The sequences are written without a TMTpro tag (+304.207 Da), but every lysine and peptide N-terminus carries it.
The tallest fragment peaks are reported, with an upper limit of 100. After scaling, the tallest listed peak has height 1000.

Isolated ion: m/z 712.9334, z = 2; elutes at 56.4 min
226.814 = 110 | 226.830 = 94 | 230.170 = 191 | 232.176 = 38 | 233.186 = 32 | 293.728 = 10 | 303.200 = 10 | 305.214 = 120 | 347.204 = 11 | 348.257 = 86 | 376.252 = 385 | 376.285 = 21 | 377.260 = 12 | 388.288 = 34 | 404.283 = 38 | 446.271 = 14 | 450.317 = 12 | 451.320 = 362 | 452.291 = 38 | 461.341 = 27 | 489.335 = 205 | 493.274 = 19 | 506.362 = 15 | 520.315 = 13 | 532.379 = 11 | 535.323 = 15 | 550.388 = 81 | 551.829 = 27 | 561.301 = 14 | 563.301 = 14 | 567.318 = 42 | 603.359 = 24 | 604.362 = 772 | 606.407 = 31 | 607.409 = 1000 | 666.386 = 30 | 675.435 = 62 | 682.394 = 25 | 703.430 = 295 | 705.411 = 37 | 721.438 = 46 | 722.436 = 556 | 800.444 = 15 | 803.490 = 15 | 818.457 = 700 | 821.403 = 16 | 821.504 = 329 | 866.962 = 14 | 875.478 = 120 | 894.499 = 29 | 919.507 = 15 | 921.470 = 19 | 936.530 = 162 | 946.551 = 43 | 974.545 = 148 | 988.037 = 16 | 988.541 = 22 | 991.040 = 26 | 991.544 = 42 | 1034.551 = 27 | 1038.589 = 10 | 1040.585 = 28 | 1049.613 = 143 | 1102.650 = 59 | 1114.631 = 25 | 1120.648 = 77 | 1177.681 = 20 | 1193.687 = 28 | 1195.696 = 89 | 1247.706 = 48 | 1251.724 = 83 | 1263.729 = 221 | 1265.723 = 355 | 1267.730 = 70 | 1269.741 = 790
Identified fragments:
m/z 451.32: y1 +K
m/z 550.39: y2 +V
m/z 607.41: y3 +G
m/z 722.44: y4 +N(+0.98)
m/z 821.50: y5 +V
m/z 936.53: y6 +D
m/z 1049.61: y7 +I
m/z 376.25: b1 +A
m/z 489.34: b2 +I
m/z 604.36: b3 +D
m/z 703.43: b4 +V
m/z 818.46: b5 +N(+0.98)
m/z 875.48: b6 +G
m/z 974.55: b7 +V
m/z 532.38: y2-H2O
m/z 705.41: y4-NH3
m/z 919.51: y6-NH3
m/z 800.44: b5-H2O
m/z 348.26: a1
m/z 461.34: a2
m/z 675.44: a4
m/z 946.55: a7
m/z 305.21: intact tag
Proposed peptide: AIDVN(+0.98)GVK - near certain
Mods: deamidation on N5 | Elemental formula: C51[13C]14H111N11[15N]4O19 | Calculated mass: 1423.8532 Da | Matched intensity: 65% | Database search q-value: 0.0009 | Observed mass: 1423.852 Da | Residues the ladder does not order: none

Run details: Protease for the digest: trypsin. Instrument of acquisition: Orbitrap Fusion Lumos.